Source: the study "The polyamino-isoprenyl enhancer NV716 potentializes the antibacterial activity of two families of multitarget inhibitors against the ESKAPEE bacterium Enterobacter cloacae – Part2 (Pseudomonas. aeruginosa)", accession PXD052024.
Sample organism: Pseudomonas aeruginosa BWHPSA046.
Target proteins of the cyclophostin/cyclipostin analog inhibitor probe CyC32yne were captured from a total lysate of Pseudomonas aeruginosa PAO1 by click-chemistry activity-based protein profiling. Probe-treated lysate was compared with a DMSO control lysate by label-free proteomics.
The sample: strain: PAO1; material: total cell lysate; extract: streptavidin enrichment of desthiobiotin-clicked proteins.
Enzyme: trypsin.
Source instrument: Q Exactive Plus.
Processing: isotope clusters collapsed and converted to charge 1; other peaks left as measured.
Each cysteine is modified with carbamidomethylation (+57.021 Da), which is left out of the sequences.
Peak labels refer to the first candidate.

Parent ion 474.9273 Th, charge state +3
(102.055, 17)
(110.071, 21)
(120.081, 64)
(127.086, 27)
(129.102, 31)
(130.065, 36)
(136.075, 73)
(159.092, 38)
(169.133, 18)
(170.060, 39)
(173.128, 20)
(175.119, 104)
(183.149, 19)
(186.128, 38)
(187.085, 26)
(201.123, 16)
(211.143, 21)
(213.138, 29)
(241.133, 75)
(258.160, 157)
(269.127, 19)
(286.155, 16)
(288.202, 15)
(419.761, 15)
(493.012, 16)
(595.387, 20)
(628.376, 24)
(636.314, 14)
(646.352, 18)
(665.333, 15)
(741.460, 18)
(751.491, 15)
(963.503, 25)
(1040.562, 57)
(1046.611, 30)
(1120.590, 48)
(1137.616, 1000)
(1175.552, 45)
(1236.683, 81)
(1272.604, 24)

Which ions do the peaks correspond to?
| m/z | ion |
|---|---|
| 175.119 | y1+ +R |
| 288.202 | y2+ +L |
| 595.387 | y5+ +PIP |
| 751.491 | y6+ +R |
| 1040.562 | y8+ +CE |
| 1137.616 | y9+ +P |
| 1236.683 | y10+ +V |
| 286.155 | b2+ +WV |
| 1120.590 | y9-NH3+ |
| 258.160 | a2+ |
| 183.149 | internal PI-CO |
| 211.143 | internal PI |
| 102.055 | Imm-E |
| 159.092 | Imm-W |

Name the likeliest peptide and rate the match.
WVPCERPIPLR - confident

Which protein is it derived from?
Phthiocerol/phthiodiolone dimycocerosyl transferase (GNQ20_24865, A0A6A9JYG0), residues 70 to 80 (not unique: other genes encoding it, 6).

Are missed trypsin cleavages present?
There are none.

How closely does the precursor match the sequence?
Using the theoretical m/z of 474.9273, one obtains an error of -0.1 ppm.